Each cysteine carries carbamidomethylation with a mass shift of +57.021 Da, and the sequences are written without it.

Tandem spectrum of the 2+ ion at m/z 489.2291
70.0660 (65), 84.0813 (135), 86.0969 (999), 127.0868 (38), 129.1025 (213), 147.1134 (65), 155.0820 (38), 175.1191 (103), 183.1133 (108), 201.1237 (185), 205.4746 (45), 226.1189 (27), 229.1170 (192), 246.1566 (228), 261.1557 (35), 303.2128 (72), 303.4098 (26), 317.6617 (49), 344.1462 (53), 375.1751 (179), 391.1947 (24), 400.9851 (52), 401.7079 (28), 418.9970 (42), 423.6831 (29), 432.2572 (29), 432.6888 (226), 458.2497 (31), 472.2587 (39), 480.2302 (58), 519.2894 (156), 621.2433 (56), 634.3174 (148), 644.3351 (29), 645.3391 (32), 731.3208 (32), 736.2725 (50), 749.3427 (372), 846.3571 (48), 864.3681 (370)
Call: LDDDSERK
Probability: 0.99
Lower-ranked matches: none in contention
Mass error: -2.6 ppm
Intensity explained: 76%
Bonds covered: 7 of 7
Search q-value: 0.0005
Protein's organism: Homo sapiens
Observed mass: 976.444 Da
Peak labels:
70.0660 65 ?
84.0813 135 imm. K-NH3
86.0969 999 imm. L/I
127.0868 38 ?
129.1025 213 y1-H2O+
147.1134 65 y1+
155.0820 38 ?
175.1191 103 ?
183.1133 108 ?
201.1237 185 a2+
205.4746 45 ?
226.1189 27 ?
229.1170 192 b2+
246.1566 228 ?
261.1557 35 ?
303.2128 72 y2+
303.4098 26 ?
317.6617 49 y5++
344.1462 53 b3+
375.1751 179 y6++
391.1947 24 ?
400.9851 52 ?
401.7079 28 ?
418.9970 42 ?
423.6831 29 y7-H2O++
432.2572 29 y3+
432.6888 226 y7++
458.2497 31 ?
472.2587 39 ?
480.2302 58 precursor-H2O++
519.2894 156 y4+
621.2433 56 ?
634.3174 148 y5+
644.3351 29 ?
645.3391 32 ?
731.3208 32 ?
736.2725 50 ?
749.3427 372 y6+
846.3571 48 y7-H2O+
864.3681 370 y7+

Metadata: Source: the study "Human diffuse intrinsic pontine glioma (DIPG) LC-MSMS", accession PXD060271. Sample organism: Homo sapiens. Recorded for this sample: material: cells; extract: anti-Flag immunoprecipitation. The proteins were cleaved with trypsin. Instrument = Q Exactive HF; fragmentation = HCD.